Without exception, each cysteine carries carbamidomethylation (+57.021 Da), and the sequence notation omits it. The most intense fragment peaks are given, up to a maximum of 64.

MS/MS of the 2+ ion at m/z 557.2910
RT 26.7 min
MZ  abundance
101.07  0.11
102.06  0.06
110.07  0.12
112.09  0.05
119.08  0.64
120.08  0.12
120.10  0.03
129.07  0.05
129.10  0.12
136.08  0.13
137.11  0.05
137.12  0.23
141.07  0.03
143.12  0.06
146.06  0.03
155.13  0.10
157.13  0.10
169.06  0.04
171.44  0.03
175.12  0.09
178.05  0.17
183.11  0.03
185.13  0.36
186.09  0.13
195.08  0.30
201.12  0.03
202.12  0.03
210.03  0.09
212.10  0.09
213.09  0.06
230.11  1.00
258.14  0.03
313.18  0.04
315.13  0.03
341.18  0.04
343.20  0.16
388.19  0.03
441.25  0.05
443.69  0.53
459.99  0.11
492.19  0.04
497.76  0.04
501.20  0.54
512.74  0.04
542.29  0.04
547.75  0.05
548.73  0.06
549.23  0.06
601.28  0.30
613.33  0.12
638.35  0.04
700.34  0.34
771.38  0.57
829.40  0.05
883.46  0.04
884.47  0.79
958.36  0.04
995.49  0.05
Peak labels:
185.13: y1 +R[Label:13C(6)15N(4)]
313.18: y2 +Q
441.25: y3 +Q
601.28: y4 +C
700.34: y5 +V
771.38: y6 +A
884.47: y7 +L
230.11: b2 +TQ
343.20: b3 +L
995.49: y8-NH3
212.10: b2-H2O
213.09: b2-NH3
202.12: a2
101.07: imm(Q)
Ranked matches:
1. TQLAVCQQR[Label:13C(6)15N(4)] (99%)
PTMs: a heavy SILAC label on R9; Molecular formula: C38[13C]6H78N12[15N]4O15S; Calculated mass: 1112.5636 Da; Precursor mass error: +3.5 ppm; Share of listed intensity explained: 45%; Bonds covered: 7 of 8; Measured neutral mass: 1112.567 Da

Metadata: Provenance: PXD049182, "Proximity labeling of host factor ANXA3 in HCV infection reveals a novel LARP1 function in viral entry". Experimental condition: organism: Homo sapiens; hepatitis C virus; strain: Huh7.5; material: cell lysate streptavidin pull-down; extract: biotinylated proteins, streptavidin enrichment, in-gel trypsin digest. Digestion protease: trypsin. Peptides were fragmented with HCD and the spectra were recorded on Q Exactive.